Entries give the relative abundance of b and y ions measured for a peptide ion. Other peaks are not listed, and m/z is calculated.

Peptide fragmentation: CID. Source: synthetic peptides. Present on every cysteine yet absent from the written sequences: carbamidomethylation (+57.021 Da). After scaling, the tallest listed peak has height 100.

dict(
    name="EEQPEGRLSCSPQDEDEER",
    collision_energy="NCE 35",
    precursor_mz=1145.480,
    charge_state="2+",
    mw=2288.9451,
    mzs=[387.151, 433.204, 548.231, 613.246, 670.268, 677.274, 792.301, 810.850, 826.369, 839.360, 871.868, 903.882, 920.359, 929.381, 939.453, 952.408, 1016.437, 1017.412, 1026.485, 1058.424, 1080.958, 1104.444, 1186.516, 1264.475, 1273.548, 1351.507, 1370.600, 1464.591, 1498.659, 1613.686, 1742.729, 1857.756, 1986.798],
    intensities=[1, 26, 11, 1, 1, 75, 6, 4, 6, 67, 1, 3, 2, 1, 4, 16, 26, 21, 5, 1, 27, 13, 4, 4, 8, 13, 2, 16, 4, 100, 11, 39, 12],
    label=["b(3)", "y(3)", "y(4)", "b(5)", "b(6)", "y(5)", "y(6)", "y(13)^2", "b(7)", "y(14)^2", "b(15)^2", "y(15)^2", "y(7)", "b(16)^2", "b(8)", "y(16)^2", "y(17)^2", "y(8)", "b(9)", "b(18)^2", "y(18)^2", "y(9)", "b(10)", "y(10)", "b(11)", "y(11)", "b(12)", "y(12)", "b(13)", "b(14)", "b(15)", "b(16)", "b(17)"]
)

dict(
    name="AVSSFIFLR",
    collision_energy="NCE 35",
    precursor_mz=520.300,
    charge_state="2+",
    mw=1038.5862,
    mzs=[171.113, 175.119, 258.145, 288.203, 345.177, 348.216, 391.732, 435.248, 435.271, 484.782, 492.245, 548.355, 605.329, 695.424, 752.398, 782.456, 865.482, 869.488, 968.556],
    intensities=[17, 6, 5, 10, 2, 1, 1, 46, 46, 2, 22, 46, 17, 19, 6, 13, 6, 100, 1],
    label=["b(2)", "y(1)", "b(3)", "y(2)", "b(4)", "y(5)^2", "y(6)^2", "y(7)^2", "y(3)", "y(8)^2", "b(5)", "y(4)", "b(6)", "y(5)", "b(7)", "y(6)", "b(8)", "y(7)", "y(8)"]
)

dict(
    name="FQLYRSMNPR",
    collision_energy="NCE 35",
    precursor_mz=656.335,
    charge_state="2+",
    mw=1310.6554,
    mzs=[272.172, 276.134, 380.698, 386.215, 389.218, 398.211, 462.229, 463.731, 517.255, 518.771, 520.753, 552.282, 582.801, 604.287, 708.383, 760.388, 795.415, 923.452, 926.455, 1036.536, 1040.498, 1137.551, 1164.594],
    intensities=[23, 49, 7, 12, 19, 1, 11, 5, 27, 31, 5, 7, 29, 69, 20, 11, 7, 12, 20, 22, 100, 33, 12],
    label=["y(2)", "b(2)", "y(6)^2", "y(3)", "b(3)", "b(6)^2", "y(7)^2", "b(7)^2", "y(4)", "y(8)^2", "b(8)^2", "b(4)", "y(9)^2", "y(5)", "b(5)", "y(6)", "b(6)", "y(7)", "b(7)", "y(8)", "b(8)", "b(9)", "y(9)"]
)